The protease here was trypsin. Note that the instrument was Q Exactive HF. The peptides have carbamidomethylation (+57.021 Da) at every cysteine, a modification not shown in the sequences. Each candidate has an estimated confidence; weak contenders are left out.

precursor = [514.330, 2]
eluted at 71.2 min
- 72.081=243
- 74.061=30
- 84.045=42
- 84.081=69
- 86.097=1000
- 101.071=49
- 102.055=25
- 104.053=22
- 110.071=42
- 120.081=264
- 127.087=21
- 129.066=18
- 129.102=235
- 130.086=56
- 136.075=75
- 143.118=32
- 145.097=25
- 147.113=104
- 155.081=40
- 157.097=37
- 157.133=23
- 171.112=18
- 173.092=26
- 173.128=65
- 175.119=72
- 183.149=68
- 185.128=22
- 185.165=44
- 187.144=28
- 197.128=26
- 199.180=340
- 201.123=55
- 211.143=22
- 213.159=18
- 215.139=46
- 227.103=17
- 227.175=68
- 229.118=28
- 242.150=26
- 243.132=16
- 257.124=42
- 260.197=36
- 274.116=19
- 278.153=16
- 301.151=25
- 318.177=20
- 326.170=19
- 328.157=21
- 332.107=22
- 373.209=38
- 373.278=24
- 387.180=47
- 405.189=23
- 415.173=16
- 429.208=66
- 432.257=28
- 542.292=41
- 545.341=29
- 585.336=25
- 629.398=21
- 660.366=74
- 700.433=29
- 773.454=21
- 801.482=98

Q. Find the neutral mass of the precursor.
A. 1026.645 Da, obtained as 2 × (m/z − 1.00728).

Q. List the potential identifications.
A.
* LITAQQILK (confidence 99%)

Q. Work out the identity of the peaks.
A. 86.097 immonium L/I, 199.180 a2, 129.102 y1-H2O, 147.113 y1, 801.482 y7, 84.081 immonium K-NH3, 227.175 b2, 429.208 internal TAQQ, 130.086 y1-NH3, 101.071 immonium Q, 215.139 internal IT, 257.124 internal QQ, 84.045 immonium Q-NH3, 155.081 internal TA-H2O, 260.197 y2, 74.061 immonium T, 700.433 y6, 187.144 internal IT-CO, 173.092 internal TA, 197.128 internal IT-H2O, 242.150 internal QI, 301.151 internal TAQ, 145.097 internal TA-CO, 373.278 y3, 629.398 y5